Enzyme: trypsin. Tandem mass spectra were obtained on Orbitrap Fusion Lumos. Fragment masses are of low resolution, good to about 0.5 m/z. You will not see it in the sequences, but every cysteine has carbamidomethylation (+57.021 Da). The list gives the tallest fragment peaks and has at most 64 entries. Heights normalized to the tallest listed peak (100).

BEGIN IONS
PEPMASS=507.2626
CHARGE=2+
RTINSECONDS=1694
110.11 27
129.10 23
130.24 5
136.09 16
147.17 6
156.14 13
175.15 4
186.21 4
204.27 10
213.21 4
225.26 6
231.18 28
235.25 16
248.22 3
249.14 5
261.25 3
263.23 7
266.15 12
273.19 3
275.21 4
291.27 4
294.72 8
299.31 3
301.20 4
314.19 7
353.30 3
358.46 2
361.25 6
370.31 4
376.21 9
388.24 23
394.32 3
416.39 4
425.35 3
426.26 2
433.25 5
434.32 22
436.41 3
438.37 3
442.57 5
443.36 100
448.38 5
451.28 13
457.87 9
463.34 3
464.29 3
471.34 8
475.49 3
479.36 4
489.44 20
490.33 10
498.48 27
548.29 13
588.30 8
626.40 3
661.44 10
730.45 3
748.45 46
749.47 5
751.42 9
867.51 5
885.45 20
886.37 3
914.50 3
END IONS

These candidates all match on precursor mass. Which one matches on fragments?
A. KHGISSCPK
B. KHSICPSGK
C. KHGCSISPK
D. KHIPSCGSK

B, that is, KHSICPSGK. Matching b and y ions: 8 for A, 14 for B, 7 for C and 9 for D.

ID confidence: confident
Labelled peaks: immonium H at 110.11, y1-H2O at 129.10, y1 at 147.17, y2 at 204.27, b2-H2O at 248.22, b2-NH3 at 249.14, b2 at 266.15, y3-H2O at 273.19, y3 at 291.27, b3 at 353.30, y4-H2O at 370.31, y4 at 388.24, b8²⁺ or y8-H2O²⁺ at 434.32, y8²⁺ at 443.36, b4-H2O at 448.38, p-H2O²⁺ at 498.48, y5 at 548.29, b5 at 626.40, y6 at 661.44, y7-H2O at 730.45, y7 at 748.45, y7+i at 749.47, y8 at 885.45, y8+i at 886.37